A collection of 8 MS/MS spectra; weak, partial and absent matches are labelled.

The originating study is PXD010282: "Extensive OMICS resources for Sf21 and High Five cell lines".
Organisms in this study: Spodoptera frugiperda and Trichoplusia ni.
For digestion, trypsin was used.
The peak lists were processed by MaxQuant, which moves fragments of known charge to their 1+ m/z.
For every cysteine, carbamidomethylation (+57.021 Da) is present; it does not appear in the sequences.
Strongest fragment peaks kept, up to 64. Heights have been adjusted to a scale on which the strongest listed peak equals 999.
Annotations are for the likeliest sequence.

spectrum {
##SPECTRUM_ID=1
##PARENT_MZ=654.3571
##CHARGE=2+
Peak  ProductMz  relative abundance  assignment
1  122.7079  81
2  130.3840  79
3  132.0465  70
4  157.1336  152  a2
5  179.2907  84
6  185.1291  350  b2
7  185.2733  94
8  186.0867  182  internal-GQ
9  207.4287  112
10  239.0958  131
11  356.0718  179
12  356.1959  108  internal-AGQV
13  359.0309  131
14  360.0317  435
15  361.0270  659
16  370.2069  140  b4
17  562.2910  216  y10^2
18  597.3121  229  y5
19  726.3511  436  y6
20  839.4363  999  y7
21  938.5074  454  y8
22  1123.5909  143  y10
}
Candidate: LAGQVIEHQQGK
Posterior probability: 90%
Other contenders: -
Explained intensity: 62% | Cleavages seen: 5 of 11

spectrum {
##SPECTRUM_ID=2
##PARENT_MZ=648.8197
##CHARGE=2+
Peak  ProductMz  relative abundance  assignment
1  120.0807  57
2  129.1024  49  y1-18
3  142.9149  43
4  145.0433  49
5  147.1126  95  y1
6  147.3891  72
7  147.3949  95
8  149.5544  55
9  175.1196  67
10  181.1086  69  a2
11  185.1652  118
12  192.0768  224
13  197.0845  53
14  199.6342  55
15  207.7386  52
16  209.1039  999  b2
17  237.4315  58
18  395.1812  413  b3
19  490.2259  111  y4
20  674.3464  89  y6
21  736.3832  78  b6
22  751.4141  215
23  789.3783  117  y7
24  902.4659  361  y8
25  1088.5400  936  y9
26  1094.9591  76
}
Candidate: AHWIDLANNDK
Posterior probability: 99%
Other contenders: -
Explained intensity: 72% | Cleavages seen: 7 of 10

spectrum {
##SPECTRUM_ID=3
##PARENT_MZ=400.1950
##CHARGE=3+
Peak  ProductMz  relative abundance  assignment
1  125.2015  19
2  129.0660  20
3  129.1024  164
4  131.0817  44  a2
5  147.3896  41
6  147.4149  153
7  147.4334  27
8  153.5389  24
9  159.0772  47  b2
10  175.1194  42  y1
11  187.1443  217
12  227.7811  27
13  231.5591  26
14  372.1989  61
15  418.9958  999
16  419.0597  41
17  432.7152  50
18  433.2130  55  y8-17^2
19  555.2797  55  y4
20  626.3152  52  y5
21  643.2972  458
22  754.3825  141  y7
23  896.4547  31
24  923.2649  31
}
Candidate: ASSAQGAAGWHR
Posterior probability: 90%
Other contenders: -
Explained intensity: 15% | Cleavages seen: 5 of 11

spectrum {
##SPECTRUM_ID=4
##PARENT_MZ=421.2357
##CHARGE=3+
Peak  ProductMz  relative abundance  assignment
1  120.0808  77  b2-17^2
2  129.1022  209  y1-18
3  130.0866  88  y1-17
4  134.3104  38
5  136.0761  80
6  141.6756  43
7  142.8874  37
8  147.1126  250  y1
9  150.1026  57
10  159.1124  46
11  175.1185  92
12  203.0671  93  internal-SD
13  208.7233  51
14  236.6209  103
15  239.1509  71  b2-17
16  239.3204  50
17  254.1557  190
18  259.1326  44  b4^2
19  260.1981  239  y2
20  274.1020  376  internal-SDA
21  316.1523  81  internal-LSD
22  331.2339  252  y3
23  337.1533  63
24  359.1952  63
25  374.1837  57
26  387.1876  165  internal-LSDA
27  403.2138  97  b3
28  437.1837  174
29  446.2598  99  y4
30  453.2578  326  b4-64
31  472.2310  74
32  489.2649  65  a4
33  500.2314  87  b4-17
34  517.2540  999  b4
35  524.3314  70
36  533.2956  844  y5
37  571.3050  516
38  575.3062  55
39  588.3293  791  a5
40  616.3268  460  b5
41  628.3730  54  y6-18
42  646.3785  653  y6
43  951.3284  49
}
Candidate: VRM[Oxidation]NVLSDALK
Posterior probability: 99%
Other contenders: -
Explained intensity: 77% | Cleavages seen: 8 of 10

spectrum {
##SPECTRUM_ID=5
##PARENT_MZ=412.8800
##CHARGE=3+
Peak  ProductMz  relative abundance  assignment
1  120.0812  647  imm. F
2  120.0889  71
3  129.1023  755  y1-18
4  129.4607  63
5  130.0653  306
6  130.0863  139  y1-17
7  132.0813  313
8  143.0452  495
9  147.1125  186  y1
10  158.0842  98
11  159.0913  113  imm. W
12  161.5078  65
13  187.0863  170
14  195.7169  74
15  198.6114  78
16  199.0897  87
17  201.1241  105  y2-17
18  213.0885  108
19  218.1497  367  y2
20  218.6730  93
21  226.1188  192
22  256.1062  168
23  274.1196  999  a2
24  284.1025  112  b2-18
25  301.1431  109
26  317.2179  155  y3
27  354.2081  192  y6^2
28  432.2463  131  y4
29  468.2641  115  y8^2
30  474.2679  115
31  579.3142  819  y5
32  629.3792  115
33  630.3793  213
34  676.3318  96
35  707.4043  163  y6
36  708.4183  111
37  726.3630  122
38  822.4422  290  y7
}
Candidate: DWLDKFDVAK
Posterior probability: 99%
Other contenders: -
Explained intensity: 62% | Cleavages seen: 8 of 9

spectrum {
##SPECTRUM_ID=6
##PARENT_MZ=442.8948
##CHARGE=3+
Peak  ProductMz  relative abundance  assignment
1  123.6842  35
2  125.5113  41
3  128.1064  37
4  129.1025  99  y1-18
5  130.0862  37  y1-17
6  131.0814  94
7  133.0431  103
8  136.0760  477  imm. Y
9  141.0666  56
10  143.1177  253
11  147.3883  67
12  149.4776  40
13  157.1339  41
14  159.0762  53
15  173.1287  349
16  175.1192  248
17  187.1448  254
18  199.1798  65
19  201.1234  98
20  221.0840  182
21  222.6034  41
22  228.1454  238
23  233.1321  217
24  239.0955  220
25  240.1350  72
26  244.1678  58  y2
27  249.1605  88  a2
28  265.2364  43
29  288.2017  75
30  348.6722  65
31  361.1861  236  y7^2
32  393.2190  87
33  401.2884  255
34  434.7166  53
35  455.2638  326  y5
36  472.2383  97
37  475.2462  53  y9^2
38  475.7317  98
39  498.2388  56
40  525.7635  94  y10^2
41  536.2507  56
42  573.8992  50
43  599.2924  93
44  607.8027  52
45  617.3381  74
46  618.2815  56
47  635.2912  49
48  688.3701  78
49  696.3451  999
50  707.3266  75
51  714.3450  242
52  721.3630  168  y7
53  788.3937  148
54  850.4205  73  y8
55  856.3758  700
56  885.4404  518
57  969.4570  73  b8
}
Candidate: IYTVEHEPGGPK
Posterior probability: 99%
Other contenders: -
Explained intensity: 21% | Cleavages seen: 7 of 11

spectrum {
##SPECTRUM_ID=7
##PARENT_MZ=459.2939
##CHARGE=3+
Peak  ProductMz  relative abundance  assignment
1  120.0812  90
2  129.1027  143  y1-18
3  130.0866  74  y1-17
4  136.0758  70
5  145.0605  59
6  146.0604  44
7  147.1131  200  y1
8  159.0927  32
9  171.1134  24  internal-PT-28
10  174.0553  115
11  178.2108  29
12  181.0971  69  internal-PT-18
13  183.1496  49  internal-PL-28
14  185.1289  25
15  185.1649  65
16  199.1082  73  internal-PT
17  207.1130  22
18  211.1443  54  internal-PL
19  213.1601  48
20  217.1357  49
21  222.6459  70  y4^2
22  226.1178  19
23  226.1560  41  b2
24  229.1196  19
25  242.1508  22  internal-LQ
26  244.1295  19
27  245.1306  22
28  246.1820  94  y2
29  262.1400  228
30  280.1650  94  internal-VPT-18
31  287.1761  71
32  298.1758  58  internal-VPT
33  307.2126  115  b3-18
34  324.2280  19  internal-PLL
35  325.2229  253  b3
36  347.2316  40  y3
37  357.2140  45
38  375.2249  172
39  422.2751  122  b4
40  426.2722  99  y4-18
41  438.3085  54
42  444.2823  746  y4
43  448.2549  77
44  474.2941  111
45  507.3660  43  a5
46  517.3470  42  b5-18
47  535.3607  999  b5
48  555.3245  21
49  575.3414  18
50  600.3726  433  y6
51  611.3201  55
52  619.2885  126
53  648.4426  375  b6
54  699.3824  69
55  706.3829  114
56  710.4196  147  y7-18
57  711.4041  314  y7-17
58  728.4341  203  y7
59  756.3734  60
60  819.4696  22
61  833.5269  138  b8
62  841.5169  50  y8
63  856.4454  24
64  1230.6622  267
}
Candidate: KPVPLLQGVPTVK
Posterior probability: 99%
Other contenders: -
Explained intensity: 70% | Cleavages seen: 11 of 12

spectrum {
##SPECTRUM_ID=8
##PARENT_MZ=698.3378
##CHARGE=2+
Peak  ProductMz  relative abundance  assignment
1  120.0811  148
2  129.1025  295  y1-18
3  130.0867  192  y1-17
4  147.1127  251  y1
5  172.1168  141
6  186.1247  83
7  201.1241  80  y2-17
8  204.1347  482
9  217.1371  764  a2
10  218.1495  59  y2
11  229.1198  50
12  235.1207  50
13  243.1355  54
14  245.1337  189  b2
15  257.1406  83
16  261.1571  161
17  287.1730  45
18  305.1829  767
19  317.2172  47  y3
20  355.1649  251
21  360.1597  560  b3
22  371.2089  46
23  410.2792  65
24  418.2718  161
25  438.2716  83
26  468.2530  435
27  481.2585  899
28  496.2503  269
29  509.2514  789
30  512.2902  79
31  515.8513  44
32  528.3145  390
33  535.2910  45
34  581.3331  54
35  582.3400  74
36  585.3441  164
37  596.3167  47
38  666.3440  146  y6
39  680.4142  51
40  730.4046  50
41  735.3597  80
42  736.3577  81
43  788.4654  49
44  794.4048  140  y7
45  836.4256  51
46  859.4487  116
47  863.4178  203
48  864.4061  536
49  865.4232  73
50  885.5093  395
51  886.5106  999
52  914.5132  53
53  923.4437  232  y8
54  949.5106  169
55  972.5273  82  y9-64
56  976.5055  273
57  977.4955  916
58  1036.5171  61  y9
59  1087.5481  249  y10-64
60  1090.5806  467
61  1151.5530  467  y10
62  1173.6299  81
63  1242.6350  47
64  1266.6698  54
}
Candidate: MLDLEQAM[Oxidation]MVAK
Posterior probability: 50%
Other contenders: MLDLEQAMM[Oxidation]VAK (prob. 50%)